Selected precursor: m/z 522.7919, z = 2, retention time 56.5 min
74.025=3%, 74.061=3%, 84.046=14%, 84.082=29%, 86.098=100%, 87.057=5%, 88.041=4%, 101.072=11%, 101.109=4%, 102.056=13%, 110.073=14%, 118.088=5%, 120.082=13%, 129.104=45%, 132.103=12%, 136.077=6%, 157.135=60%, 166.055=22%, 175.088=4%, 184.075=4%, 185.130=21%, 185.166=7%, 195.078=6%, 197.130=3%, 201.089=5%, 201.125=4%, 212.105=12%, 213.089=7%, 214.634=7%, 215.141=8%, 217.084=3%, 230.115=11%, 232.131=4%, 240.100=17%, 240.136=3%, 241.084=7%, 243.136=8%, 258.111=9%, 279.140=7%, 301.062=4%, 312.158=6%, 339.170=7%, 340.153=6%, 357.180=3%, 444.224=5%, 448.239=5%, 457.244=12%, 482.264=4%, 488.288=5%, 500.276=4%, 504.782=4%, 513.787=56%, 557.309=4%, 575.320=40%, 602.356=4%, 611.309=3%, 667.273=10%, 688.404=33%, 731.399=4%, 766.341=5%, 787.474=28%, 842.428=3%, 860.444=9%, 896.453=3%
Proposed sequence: QEVISRAEL (prob. 99%)
Modified residues: none
Monoisotopic mass: 1043.5611 Da
Precursor error: +7.8 ppm
Bonds covered: 5 of 8
Source protein: Paired amphipathic helix protein Sin3a (SIN3A, Q96ST3)
Position in protein: 492-500
Observed mass: 1043.569 Da
Ion assignments: E-H2O immonium = 84.046; L/I immonium = 86.098; a1 = 101.072; E immonium = 102.056; y1 = 132.103; int(AE) = 201.089; int(IS) = 201.125; a2 = 230.115; b2-H2O = 240.100; b2-NH3 = 241.084; y2-H2O = 243.136; b2 = 258.111; b3-H2O = 339.170; b3-NH3 = 340.153; b3 = 357.180; int(SRAE) = 444.224; b8-H2O^2+ = 448.239; b8^2+ = 457.244; y4 = 488.288; p-H2O^2+ = 513.787; y5 = 575.320; y6 = 688.404; y7 = 787.474; b8-NH3 = 896.453

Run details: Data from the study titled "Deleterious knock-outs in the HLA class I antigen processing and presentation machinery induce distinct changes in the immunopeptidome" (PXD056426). The specimen is from Homo sapiens. Conditions of this sample: strain: HAP1; material: cultured cells; extract: HLA class I immunopeptides (W6/32 immunoprecipitation). Data were acquired on peptides that had not been treated with a protease. The spectra come from Q Exactive HF, and fragmentation was by HCD.